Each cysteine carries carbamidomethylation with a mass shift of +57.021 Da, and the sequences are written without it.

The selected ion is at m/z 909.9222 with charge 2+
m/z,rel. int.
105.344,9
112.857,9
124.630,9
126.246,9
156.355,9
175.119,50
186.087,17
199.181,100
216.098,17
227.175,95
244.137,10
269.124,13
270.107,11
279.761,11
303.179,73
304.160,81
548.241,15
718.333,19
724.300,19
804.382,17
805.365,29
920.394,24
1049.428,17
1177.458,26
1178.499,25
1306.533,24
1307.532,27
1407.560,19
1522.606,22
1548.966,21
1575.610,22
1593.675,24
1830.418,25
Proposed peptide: ILANTQEEDSAVEDQ(deam)R
P(correct): 95%
PTMs: deamidation on Q15
Precursor error: +1.1 ppm
Explained intensity: 65%
Cleavages seen: 11 of 15
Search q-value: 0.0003
Observed mass: 1817.830 Da
Stretches of unproven order: A3-N4, A11-V12, E13-D14
Ion assignments: 199.181: a2; 227.175: b2; 304.160: y2; 175.119: y1; 805.365: y7; 1307.532: y11 M+1; 1178.499: y10; 1306.533: y11; 920.394: y8; 1575.610: y14-NH3; 718.333: y6; 1407.560: y12; 216.098: internal NT; 186.087: internal AN; 1049.428: y9; 548.241: y4

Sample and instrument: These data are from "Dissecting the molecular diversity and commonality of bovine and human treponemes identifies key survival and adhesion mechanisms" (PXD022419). The protease here was trypsin. Spectra from Q Exactive.